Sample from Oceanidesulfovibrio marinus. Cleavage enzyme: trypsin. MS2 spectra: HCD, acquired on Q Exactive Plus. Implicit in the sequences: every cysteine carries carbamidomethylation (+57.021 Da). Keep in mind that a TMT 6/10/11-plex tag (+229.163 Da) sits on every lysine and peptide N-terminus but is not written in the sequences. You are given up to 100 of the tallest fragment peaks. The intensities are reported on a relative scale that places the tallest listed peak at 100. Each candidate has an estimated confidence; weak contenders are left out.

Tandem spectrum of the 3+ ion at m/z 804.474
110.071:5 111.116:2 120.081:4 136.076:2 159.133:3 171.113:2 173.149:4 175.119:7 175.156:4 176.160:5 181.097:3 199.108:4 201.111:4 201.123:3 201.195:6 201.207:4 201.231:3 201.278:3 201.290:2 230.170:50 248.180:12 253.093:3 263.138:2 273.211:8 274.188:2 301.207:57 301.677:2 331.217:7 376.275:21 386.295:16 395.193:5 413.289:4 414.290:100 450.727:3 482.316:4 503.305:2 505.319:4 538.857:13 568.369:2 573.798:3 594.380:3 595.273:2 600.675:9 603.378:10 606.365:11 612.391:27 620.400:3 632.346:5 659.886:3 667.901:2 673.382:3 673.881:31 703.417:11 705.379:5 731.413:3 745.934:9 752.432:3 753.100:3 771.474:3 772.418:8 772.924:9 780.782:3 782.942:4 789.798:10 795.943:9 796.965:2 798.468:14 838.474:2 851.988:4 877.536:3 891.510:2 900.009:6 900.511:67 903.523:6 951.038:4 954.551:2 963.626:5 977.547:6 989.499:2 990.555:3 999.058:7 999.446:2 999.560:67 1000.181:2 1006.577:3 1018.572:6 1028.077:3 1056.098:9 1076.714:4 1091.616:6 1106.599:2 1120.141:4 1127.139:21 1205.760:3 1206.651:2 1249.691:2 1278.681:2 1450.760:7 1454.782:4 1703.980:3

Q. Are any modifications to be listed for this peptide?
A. No modifications to list.

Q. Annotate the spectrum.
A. b2 = 414.29, y14++ = 999.56, y12++ = 900.51, b1 = 301.21, intact tag = 230.17, b4 = 612.39, y1 = 376.28, a2 = 386.30, precursor-H2O+++ = 798.47, y5++ = 538.86, y8++ = 703.42, y3 = 606.37, y6++ = 603.38, y15++ = 1056.10, a1 = 273.21, b15++ = 1018.57, b13++ = 903.52, y4 = 963.63, internal PPAE = 395.19, y2 = 505.32, y5 = 1076.71, y13++ = 951.04, y11++ = 851.99, y4++ = 482.32, internal PT = 199.11, internal PT-H2O = 181.10, y14-H2O++ = 990.56, b8 = 1006.58, y6 = 1205.76, b4-H2O = 594.38, b7 = 877.54, internal PPAEAE = 595.27, b10 = 1206.65, y7++ = 667.90, internal PT-CO = 171.11, y12-H2O++ = 891.51

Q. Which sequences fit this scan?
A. ALPTPPAEAEELKTEK
Assignment confidence: firm, 99%
Other possibilities: none

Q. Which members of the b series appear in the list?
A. b1, b2, b4, b7, b8, b10, b13 and b15.

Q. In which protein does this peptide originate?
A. Protein RecA (recA, A0ABX6NL52), residues 337 to 352.

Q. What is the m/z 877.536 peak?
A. m/z 877.536 is assigned as b7, that is, the first 7 residues (ALPTPPA), charge 1+.